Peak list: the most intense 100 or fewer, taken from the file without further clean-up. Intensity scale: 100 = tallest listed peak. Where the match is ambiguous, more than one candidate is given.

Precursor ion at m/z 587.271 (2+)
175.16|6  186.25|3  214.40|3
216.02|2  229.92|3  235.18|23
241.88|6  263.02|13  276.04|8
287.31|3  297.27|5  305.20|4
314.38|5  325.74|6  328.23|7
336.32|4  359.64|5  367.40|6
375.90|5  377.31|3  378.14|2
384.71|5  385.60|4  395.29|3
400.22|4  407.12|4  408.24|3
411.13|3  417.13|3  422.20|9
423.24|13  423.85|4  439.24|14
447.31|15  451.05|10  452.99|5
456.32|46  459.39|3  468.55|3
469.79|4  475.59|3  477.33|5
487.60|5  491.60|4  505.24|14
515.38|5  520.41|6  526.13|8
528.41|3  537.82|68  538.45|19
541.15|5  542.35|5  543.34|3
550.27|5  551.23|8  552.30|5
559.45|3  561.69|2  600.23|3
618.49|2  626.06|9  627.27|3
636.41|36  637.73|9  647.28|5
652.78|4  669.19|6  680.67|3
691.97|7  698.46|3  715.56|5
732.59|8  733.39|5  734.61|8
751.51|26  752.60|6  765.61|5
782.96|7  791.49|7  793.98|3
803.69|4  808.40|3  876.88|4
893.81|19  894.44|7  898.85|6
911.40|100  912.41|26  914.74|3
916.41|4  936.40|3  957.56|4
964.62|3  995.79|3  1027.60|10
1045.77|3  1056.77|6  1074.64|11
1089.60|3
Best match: VYC(+57.02)DMKTEK
Chance of being right: 99%
Chemical formula: C49H80N12O17S2; Theoretical neutral mass: 1172.5206 Da; Cleavages seen: 7 of 8; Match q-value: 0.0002; Neutral mass: 1172.527 Da; Order not shown by the fragments: T7-E8
Assigned peaks:
* 235.18 = a2+
* 263.02 = b2+
* 377.31 = y3+
* 395.29 = a3+
* 423.24 = b3+
* 447.31 = y7-H2O++
* 456.32 = y7++
* 505.24 = y4+
* 537.82 = y8++
* 618.49 = y5-H2O+
* 636.41 = y5+
* 669.19 = b5+
* 751.51 = y6+
* 752.60 = y6+ 13C
* 894.44 = y7-NH3+
* 911.40 = y7+
* 912.41 = y7+ 13C
* 1027.60 = b8+
* 1074.64 = y8+

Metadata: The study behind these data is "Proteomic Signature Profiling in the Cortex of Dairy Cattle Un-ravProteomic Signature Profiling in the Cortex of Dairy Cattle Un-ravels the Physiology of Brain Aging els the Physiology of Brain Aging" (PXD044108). organism=Bos taurus. Experimental condition: material: brain cortex; health: healthy; treatment: aged (16-24 years). Digest: trypsin. Run on LTQ Orbitrap, fragmented with CID. Expect fragment mass errors of up to 0.5 m/z.